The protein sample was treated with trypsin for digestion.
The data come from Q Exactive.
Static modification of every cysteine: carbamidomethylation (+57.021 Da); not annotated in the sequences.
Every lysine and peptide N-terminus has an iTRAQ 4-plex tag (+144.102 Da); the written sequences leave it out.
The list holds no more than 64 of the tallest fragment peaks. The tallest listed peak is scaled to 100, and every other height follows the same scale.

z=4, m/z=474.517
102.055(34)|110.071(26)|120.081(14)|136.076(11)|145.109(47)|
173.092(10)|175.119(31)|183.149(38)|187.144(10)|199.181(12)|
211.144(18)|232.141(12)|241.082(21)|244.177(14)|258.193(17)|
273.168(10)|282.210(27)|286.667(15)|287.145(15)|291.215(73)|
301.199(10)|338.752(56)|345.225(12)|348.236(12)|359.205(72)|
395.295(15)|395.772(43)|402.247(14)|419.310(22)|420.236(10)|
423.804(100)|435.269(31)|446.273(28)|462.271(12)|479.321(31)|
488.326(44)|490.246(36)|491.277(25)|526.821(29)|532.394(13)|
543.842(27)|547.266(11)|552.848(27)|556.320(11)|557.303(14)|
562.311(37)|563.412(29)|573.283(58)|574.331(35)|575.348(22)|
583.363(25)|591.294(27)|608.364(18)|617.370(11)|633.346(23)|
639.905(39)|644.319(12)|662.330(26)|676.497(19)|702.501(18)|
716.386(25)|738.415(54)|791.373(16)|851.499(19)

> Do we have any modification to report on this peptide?
Yes, this peptide carries deamidation on N2.

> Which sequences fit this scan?
VN[+0.9840]MTAEEEGLLKK [0.99]

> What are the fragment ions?
291.215	y1
563.412	y2
282.210	y2^2
676.497	y3
338.752	y3^2
395.295	y4^2
423.804	y5^2
488.326	y6^2
552.848	y7^2
617.370	y8^2
244.177	b1
359.205	b2
490.246	b3
591.294	b4
662.330	b5
791.373	b6
479.321	y6-H2O^2
543.842	y7-H2O^2
608.364	y8-H2O^2
573.283	b4-H2O
644.319	b5-H2O
173.092	int(TA)
102.055	Imm-E
145.109	whole tag

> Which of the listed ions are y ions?
y1, y2, y3, y4, y5, y6, y7 and y8.

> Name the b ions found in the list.
b1, b2, b3, b4, b5 and b6.